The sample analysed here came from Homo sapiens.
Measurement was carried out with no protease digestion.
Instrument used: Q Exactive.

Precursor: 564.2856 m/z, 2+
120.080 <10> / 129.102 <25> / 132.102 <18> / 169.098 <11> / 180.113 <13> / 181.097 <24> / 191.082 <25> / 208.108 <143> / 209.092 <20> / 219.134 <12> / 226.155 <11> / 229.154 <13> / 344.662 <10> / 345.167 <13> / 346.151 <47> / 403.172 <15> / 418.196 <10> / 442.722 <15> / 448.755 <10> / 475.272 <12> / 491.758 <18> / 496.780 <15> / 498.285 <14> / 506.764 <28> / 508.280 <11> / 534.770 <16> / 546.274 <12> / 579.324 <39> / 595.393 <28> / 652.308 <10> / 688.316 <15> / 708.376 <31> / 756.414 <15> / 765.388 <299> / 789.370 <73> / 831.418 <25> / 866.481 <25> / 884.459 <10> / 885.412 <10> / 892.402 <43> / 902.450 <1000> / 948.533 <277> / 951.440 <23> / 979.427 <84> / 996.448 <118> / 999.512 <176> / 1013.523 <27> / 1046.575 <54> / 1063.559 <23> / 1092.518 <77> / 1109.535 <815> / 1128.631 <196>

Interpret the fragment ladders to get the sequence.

The neutral mass is 1126.557 Da for the 2+ precursor at m/z 564.2856.

y series (read from the C-terminus; start 19.018, water plus a proton):
y1 132.102: +113.084 = L/I
y2 219.134: +87.032 = S
y ion 579.324: +360.190 = residues not identified by this step
y ion 708.376: +129.052 = E
y ion 765.388: +57.012 = G
y ion 902.450: +137.062 = H
y ion 999.512: +97.062 = P
What is left from the last y ion to MH+: 128.05 = Q

The steps fix QPHGE[gap 360.190]SL, where a mass stands for residues that they leave open. Read L as L or I.

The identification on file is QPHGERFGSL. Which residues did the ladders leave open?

RFG weighs 360.191, for the gap of 360.190.
Its calculated mass is 1126.552 Da, and the precursor gives 1126.557.

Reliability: 0.99
Peak identities:
mz,ion
132.102,y1
219.134,y2
579.324,y5
708.376,y6
765.388,y7
902.450,y8
999.512,y9
996.448,b9
885.412,y8-NH3
442.722,y8-H2O 2+
208.108,b2-H2O
209.092,b2-NH3
345.167,b3-H2O
346.151,b3-NH3
403.172,b4-NH3
688.316,b6-NH3
344.662,b6-NH3 2+
418.196,b7-NH3 2+
892.402,b8-NH3
979.427,b9-NH3
120.080,imm. F